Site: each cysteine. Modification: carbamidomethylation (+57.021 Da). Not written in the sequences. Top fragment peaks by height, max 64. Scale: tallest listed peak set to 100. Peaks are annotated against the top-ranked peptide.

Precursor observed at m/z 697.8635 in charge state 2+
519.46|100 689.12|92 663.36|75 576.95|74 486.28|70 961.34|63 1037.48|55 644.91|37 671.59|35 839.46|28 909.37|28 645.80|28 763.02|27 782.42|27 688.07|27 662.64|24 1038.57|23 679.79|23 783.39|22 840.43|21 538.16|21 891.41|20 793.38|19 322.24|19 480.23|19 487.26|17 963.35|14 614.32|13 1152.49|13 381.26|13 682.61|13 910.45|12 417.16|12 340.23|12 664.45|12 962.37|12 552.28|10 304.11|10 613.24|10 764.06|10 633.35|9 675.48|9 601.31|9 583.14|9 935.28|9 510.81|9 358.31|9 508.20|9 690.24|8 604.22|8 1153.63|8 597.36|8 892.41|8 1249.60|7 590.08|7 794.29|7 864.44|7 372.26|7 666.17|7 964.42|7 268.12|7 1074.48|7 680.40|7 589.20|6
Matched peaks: b3-H2O 340.23; y3-NH3 372.26; y4 486.28; y4 isotope 487.26; y10(2+) 519.46; b5-H2O 538.16; y11(2+) 576.95; y5-NH3 597.36; b6 613.24; y5 614.32; y12(2+) 633.35; p-H2O(2+) 689.12; y7 782.42; y8 839.46; b9-H2O 891.41; b9 909.37; b9 isotope 910.45; y10 1037.48; y10 isotope 1038.57; y11 1152.49; y11 isotope 1153.63
Match: ELDPTGPAQPIEK
Confidence: 0.99
PTMs: none | Calculated monoisotopic mass: 1393.7089 Da | Precursor error: +2.5 ppm | Cleavages seen: 7 of 12 | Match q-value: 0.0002 | Measured neutral mass: 1393.712 Da | Order not fixed by the main ion series: P4-T5, P7-A8, P10-K13

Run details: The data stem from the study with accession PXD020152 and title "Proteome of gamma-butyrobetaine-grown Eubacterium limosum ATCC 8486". Sample origin: Eubacterium limosum. Enzyme used for proteolysis: trypsin. Spectra from Orbitrap Fusion. Fragment tolerance: 0.5 m/z.